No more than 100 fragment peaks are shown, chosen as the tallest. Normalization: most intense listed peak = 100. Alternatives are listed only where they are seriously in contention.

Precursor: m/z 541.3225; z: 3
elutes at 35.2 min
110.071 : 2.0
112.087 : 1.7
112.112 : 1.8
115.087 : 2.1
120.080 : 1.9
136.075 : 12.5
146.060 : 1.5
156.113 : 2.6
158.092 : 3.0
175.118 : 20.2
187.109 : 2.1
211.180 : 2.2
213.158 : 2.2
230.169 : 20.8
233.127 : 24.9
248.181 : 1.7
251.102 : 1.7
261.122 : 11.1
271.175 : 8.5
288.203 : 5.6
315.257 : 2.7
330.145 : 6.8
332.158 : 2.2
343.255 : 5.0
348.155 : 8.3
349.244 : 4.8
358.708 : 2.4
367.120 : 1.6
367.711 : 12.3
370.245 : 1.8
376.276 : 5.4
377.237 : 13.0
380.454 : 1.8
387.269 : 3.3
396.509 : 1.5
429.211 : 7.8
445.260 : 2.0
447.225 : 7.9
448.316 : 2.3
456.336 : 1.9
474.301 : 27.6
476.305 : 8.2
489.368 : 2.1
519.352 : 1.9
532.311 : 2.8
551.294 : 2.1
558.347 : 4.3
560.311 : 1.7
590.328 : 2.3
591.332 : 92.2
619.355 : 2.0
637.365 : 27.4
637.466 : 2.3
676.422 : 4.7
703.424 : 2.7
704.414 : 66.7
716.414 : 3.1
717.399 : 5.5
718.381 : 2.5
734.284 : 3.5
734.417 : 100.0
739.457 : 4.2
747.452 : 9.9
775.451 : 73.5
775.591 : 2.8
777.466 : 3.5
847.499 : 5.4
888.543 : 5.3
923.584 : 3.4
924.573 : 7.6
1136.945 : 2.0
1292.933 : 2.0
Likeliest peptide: [+229.1629]-FVDLALPYSVIR (99%)
Modifications: a TMT 6/10/11-plex tag on the N-terminus
Molecular formula: C75[13C]4H125N16[15N]O19
Precursor mass error: +0.9 ppm
Explained intensity: 84%
Cleavages seen: 11 of 11
Organism: Gallus gallus
Measured neutral mass: 1620.946 Da
Peptide ends: one end was not made by the enzyme
Order taken from the database: none
Peaks accounted for: 175.118 (y1); 288.203 (y2); 387.269 (y3); 474.301 (y4); 637.365 (y5); 734.417 (y6); 367.711 (y6++); 847.499 (y7); 377.237 (b1); 476.305 (b2); 591.332 (b3); 704.414 (b4); 775.451 (b5); 888.543 (b6); 158.092 (y1-NH3); 271.175 (y2-NH3); 370.245 (y3-NH3); 619.355 (y5-H2O); 358.708 (y6-H2O++); 349.244 (a1); 676.422 (a4); 747.452 (a5); 187.109 (internal SV); 213.158 (internal VI); 233.127 (internal PY-CO); 251.102 (internal YS); 261.122 (internal PY); 330.145 (internal PYS-H2O); 348.155 (internal PYS); 447.225 (internal PYSV); 112.087 (Imm-R-NH3); 120.080 (Imm-F); 136.075 (Imm-Y); 230.169 (cleaved tag)

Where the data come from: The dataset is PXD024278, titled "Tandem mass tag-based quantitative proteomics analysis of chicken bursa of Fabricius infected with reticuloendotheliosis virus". Sample organism: Gallus gallus. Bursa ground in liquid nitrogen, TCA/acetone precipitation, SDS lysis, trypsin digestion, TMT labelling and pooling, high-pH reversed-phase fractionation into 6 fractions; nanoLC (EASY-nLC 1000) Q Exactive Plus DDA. Recorded for this sample: strain: specific-pathogen-free chicken; material: bursa of Fabricius; fraction: 5. Proteins were subjected to digestion with trypsin. Run on Q Exactive Plus, fragmented with HCD.